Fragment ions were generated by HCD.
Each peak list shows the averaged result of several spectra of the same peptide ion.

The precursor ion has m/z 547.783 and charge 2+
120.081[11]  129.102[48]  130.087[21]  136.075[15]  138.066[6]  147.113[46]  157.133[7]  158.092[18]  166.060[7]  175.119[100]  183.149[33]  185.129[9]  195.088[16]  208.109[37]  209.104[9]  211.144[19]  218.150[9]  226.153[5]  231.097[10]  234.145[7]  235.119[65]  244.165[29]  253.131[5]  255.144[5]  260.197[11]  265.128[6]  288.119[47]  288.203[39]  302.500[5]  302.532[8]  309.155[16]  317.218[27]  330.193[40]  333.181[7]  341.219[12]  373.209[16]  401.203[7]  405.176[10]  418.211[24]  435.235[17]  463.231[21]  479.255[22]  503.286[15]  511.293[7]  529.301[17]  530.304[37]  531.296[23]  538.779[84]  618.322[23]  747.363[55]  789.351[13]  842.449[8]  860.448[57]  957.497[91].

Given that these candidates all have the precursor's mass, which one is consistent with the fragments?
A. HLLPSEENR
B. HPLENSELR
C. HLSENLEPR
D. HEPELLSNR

Final answer: B, HPLENSELR. Matched b and y ions per candidate: 4 for A, 8 for B, 4 for C and 3 for D.

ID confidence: 0.99
Peaks accounted for:
- 175.119: y1+
- 288.203: y2+
- 618.322: y5+
- 747.363: y6+
- 860.448: y7+
- 957.497: y8+
- 479.255: y8++
- 235.119: b2+
- 158.092: y1-NH3+
- 330.193: b3-H2O+
- 789.351: b7-H2O+
- 538.779: prec-H2O++
- 183.149: int PL-CO
- 211.144: int PL